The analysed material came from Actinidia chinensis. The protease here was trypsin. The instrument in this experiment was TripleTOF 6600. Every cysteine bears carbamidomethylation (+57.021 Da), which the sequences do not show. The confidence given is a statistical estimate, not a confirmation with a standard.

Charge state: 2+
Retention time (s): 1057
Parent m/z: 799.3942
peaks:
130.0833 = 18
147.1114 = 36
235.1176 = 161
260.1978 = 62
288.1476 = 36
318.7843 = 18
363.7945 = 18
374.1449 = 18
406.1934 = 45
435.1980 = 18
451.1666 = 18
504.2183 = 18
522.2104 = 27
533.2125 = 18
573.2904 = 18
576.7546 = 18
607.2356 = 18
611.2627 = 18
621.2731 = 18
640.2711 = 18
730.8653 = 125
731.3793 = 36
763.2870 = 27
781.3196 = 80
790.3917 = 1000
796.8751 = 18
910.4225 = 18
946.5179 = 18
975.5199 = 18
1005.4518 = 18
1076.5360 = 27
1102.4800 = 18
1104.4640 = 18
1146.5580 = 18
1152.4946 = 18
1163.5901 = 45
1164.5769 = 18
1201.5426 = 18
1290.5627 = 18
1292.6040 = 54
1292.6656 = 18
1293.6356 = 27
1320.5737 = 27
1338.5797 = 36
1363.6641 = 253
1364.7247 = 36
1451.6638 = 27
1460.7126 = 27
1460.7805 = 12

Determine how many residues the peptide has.
The peptide is 15 residues long.

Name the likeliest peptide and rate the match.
{"HPAESTNATNESVLK": 0.99}

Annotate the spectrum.
- 147.1114: y1
- 235.1176: b2
- 260.1978: y2
- 288.1476: b3-H2O
- 435.1980: b4
- 504.2183: b5-H2O
- 573.2904: y11-H2O 2+
- 576.7546: b11 2+
- 611.2627: b12-H2O 2+
- 730.8653: y14 2+
- 790.3917: precursor-H2O 2+
- 975.5199: y9
- 1005.4518: b10-H2O
- 1146.5580: y11-NH3
- 1152.4946: b11
- 1163.5901: y11
- 1320.5737: b13-H2O
- 1338.5797: b13
- 1363.6641: y13
- 1451.6638: b14
- 1460.7126: y14

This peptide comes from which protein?
Pyruvate kinase (CEY00_Acc08442, A0A2R6R7T6), residues 482 to 496; the same sequence is also encoded elsewhere (other genes: 2).

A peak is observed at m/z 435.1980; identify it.
m/z 435.1980: b4, the first 4 residues (HPAE), charge 1+.

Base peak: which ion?
That peak, m/z 790.3917, is precursor-H2O 2+: the whole peptide after loss of water.